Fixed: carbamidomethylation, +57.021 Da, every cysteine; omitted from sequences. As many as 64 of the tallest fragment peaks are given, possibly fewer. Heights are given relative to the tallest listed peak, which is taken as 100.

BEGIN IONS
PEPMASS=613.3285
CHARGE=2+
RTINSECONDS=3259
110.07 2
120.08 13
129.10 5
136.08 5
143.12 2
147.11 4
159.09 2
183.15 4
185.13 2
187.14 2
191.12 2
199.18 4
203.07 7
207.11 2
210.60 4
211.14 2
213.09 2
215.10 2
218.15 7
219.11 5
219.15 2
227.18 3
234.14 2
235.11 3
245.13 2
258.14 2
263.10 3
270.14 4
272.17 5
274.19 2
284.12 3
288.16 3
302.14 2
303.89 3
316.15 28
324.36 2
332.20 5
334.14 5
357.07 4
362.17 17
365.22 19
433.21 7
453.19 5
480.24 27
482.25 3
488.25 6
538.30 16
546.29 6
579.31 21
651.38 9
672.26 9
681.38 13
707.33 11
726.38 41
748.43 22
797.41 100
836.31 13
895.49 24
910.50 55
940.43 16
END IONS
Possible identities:
- SDLLAFVDFAK	high, 99%
Modified residues: none; Molecular formula: C58H88N12O17; Calculated mass: 1224.6390 Da; Cleavages seen: 9 of 10; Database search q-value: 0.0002; Protein match: Bms1-type G domain-containing protein (PPAR00522_LOCUS6546, A0A7S0UVB9); Precursor neutral mass: 1224.642 Da; Order taken from the database: S1-D2
Assigned peaks: Imm-F 120.08; y1-H2O 129.10; y1 147.11; int(LA) 185.13; int(AF-CO) 191.12; int(LL-CO) 199.18; b2 203.07; int(VD) 215.10; y2 218.15; int(AF) 219.11; int(LL) 227.18; int(DF-CO) 235.11; int(DF) 263.10; a3 288.16; b3 316.15; int(LAF) 332.20; int(DFA) 334.14; int(FVD) 362.17; y3 365.22; int(AFVD) 433.21; y4 480.24; y5 579.31; y6 726.38; y7 797.41; y8 910.50

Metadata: Taxonomy: Polytomella sp. SAG 198.80. Protease used: trypsin. Run on Q Exactive HF.